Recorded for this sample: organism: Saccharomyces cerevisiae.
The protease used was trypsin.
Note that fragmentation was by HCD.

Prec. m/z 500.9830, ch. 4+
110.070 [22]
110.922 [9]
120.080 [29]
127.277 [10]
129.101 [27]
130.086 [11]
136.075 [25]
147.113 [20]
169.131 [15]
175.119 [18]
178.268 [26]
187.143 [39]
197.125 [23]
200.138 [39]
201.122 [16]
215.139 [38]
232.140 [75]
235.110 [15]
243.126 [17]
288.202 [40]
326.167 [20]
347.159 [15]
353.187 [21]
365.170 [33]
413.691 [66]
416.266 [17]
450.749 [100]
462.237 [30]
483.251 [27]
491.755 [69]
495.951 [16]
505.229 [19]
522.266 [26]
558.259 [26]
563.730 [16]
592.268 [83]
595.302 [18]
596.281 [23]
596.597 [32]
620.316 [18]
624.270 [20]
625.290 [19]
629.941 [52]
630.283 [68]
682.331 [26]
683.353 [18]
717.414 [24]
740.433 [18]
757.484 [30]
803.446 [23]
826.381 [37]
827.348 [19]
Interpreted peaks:
110.07  Imm-H
120.08  Imm-F
175.12  y1
187.14  a2
197.13  b2-H2O
215.14  b2
232.14  y2
365.17  y7 2+
413.69  y8 2+
505.23  y5
592.27  y6
625.29  y11 2+
629.94  y17 3+
826.38  y8
Leading candidate: LTDDGHLEFFPHSSAN[+0.9840]GR
Assignment confidence: 0.98
Modified residues: deamidation on N16; Molecular formula: C87H125N25O30; Precursor mass error: +0.2 ppm; Explained intensity: 36%; Bonds covered: 9 of 17; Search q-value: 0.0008; Observed mass: 1999.903 Da; Order taken from the database: D3-L7, E8-F10, S14-N16